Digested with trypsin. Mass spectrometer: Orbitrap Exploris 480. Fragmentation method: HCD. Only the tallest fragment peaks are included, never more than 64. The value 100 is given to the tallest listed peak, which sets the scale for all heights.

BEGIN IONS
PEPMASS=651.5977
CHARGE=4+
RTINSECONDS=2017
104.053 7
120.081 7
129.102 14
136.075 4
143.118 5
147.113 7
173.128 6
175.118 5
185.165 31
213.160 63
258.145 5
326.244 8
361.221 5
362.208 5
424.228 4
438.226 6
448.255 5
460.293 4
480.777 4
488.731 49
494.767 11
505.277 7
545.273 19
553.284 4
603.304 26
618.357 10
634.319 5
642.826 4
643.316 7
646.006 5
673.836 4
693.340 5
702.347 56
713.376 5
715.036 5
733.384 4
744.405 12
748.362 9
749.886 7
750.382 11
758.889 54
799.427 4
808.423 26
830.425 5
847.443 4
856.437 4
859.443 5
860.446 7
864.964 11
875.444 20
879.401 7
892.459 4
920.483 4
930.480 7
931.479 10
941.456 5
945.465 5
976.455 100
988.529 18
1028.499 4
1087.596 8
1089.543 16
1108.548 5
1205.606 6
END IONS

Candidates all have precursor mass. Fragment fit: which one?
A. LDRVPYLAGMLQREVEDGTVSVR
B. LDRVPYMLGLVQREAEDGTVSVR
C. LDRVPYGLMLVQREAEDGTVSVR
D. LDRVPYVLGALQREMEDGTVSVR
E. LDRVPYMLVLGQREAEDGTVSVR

Choice E (LDRVPYMLVLGQREAEDGTVSVR). Matched b and y fragment ions: 8 for A, 14 for B, 8 for C, 7 for D and 16 for E.

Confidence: 0.99
Interpreted peaks:
175.118 y1
361.221 y3
618.357 y6
733.384 y7
673.836 y12 2+
702.347 y13 2+
758.889 y14 2+
808.423 y15 2+
864.964 y16 2+
930.480 y17 2+
744.405 b6
875.444 b7
438.226 b7 2+
988.529 b8
494.767 b8 2+
1087.596 b9
693.340 y13-H2O 2+
749.886 y14-H2O 2+
750.382 y14-NH3 2+
847.443 a7
258.145 internal GTV
326.244 internal LVL
104.053 imm M
136.075 imm Y